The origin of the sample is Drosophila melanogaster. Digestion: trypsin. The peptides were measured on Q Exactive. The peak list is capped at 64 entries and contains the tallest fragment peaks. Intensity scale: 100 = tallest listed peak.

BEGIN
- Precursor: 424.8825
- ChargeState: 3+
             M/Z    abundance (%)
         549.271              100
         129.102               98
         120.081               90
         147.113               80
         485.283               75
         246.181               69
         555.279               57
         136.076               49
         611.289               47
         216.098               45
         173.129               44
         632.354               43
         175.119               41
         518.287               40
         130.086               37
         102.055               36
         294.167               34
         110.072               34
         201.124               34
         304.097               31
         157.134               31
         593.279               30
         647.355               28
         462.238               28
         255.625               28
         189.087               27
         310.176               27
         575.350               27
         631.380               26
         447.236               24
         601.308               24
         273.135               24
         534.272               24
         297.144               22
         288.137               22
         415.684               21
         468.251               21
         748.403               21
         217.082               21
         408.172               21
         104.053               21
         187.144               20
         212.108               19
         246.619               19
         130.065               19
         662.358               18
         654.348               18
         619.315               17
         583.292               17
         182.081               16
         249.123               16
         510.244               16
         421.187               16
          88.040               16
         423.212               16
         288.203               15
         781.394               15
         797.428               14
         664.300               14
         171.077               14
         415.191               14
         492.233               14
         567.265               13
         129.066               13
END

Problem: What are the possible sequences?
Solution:
  RHESTLGMDVK, confident

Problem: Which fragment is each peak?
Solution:
549.27  y5
129.10  y1-H2O
147.11  y1
246.18  y2
611.29  b5
130.09  y1-NH3
102.06  imm E
294.17  b2
110.07  imm H
304.10  GMD internal
593.28  b5-H2O
255.63  b4²⁺
297.14  b5-H2O²⁺
104.05  imm M
212.11  b3²⁺
246.62  b4-H2O²⁺
662.36  y6
583.29  a5
510.24  b4
88.04  imm D
423.21  b3
781.39  b7
492.23  b4-H2O

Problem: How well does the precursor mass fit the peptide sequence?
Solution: Theoretical m/z = 424.8837, thus error = -2.8 ppm.

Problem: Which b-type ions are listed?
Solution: b2, b3, b4, b5 and b7.

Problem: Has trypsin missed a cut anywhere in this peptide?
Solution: 1; cleavage was missed after R1.